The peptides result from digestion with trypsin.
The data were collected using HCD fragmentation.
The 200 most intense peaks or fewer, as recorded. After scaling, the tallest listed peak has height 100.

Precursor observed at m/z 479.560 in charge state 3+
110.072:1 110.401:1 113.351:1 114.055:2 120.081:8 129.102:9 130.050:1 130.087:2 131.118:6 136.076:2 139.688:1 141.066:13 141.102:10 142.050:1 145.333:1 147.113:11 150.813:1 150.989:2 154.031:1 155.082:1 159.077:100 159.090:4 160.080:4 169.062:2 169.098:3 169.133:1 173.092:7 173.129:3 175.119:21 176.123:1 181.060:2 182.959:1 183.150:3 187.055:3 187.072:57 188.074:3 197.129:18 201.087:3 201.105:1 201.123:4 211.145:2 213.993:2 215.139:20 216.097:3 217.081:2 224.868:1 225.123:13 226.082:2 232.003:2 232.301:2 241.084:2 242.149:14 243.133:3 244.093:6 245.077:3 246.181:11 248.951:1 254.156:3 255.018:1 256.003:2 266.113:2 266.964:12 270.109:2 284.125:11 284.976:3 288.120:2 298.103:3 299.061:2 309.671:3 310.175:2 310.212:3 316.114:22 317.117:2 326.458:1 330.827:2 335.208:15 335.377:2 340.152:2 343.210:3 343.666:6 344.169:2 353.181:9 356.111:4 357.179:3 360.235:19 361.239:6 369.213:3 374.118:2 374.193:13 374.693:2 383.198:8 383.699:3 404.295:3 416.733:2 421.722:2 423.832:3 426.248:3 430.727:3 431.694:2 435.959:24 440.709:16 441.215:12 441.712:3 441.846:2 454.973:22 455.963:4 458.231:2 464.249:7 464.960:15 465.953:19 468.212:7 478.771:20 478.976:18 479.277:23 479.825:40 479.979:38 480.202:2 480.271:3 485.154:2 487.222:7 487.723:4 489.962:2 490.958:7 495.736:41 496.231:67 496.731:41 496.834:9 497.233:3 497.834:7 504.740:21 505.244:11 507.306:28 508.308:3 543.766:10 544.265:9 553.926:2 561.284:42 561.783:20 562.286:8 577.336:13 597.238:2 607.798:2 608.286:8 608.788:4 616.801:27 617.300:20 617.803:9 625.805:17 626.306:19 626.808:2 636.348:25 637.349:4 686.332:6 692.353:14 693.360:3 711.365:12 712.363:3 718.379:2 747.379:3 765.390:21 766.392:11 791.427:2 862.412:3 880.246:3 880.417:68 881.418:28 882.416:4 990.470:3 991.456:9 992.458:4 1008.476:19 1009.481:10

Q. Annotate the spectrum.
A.
120.081: imm(F)
159.077: a(2)
160.080: a(2)+i
169.062: b(2)-18
173.092: int(AE-28)
175.119: y(1)
176.123: y(1)+i
187.072: b(2)
188.074: b(2)+i
201.087: int(AE)
215.139: int(EL-28)
216.097: int(QD-28)
217.081: int(DQ(+0.98)-28)
225.123: int(EL-18)
242.149: int(LQ)
243.133: int(EL)
244.093: int(QD)
245.077: int(DQ(+0.98))
254.156: y(4)^2
288.120: a(3)
298.103: b(3)-18
309.671: y(5)-18^2
310.175: y(5)-18^2+i
316.114: b(3)
317.117: b(3)+i
343.210: y(3)-17
356.111: int(DQ(+0.98)E-18)
357.179: int(LQD)
360.235: y(3)
361.239: y(3)+i
374.118: int(DQ(+0.98)E)
374.193: y(6)-18^2
374.693: y(6)-18^2+i
383.198: y(6)^2
383.699: y(6)^2+i
440.709: y(7)^2
441.215: y(11)^3
495.736: y(8)-18^2
496.231: y(8)-17^2
496.731: y(8)-17^2+i
497.233: y(8)-17^2+2i
504.740: y(8)^2
505.244: y(8)^2+i
507.306: y(4)
508.308: y(4)+i
561.284: y(9)^2
561.783: y(9)^2+i
562.286: y(9)^2+2i
616.801: y(10)-18^2
617.300: y(10)-18^2+i
617.803: y(10)-18^2+2i
625.805: y(10)^2
626.306: y(10)^2+i
626.808: y(10)^2+2i
636.348: y(5)
637.349: y(5)+i
747.379: y(6)-18
765.390: y(6)
766.392: y(6)+i
862.412: y(7)-18
880.417: y(7)
881.418: y(7)+i
882.416: y(7)+2i
990.470: y(8)-18
991.456: y(8)-17
992.458: y(8)-17+i
1008.476: y(8)
1009.481: y(8)+i

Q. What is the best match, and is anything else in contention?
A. DAELQDQ(+0.98)EFGKR (0.99)